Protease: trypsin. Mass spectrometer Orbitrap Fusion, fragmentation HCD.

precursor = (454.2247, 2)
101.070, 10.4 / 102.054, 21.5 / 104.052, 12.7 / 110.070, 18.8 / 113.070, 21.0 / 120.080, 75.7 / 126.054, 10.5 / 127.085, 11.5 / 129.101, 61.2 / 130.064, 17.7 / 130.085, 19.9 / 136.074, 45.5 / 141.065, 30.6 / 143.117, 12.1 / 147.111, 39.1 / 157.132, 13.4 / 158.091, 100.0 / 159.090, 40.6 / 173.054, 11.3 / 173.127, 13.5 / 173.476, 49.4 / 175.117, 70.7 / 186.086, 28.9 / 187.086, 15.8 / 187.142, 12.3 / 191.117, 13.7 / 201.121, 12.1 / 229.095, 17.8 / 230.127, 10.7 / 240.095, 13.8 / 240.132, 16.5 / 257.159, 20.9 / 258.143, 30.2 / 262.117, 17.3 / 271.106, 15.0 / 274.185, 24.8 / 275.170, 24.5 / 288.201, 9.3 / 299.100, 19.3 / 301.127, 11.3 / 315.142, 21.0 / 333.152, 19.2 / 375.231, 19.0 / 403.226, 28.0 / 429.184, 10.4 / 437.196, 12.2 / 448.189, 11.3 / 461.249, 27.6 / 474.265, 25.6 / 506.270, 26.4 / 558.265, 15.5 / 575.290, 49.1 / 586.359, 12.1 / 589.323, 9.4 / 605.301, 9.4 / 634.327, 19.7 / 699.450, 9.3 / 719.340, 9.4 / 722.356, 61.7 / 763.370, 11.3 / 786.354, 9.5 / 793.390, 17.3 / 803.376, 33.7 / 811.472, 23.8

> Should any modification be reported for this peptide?
Modifications to report: none.

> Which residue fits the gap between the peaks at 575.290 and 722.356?
Subtraction gives 147.066, which matches the residue mass of phenylalanine (F) (147.068).

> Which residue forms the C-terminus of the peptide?
K (lysine).

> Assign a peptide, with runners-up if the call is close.
NAFNWQK (prob. 0.99)

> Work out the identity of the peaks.
101.070 (imm(Q)), 120.080 (imm(F)), 129.101 (y(1)-H2O+), 130.085 (y(1)-NH3+), 147.111 (y(1)+), 158.091 (a(2)+), 159.090 (imm(W)), 186.086 (b(2)+), 257.159 (y(2)-H2O+), 258.143 (y(2)-NH3+), 275.170 (y(2)+), 315.142 (b(3)-H2O+), 333.152 (b(3)+), 429.184 (b(4)-H2O+), 461.249 (y(3)+), 558.265 (y(4)-NH3+), 575.290 (y(4)+), 722.356 (y(5)+), 793.390 (y(6)+)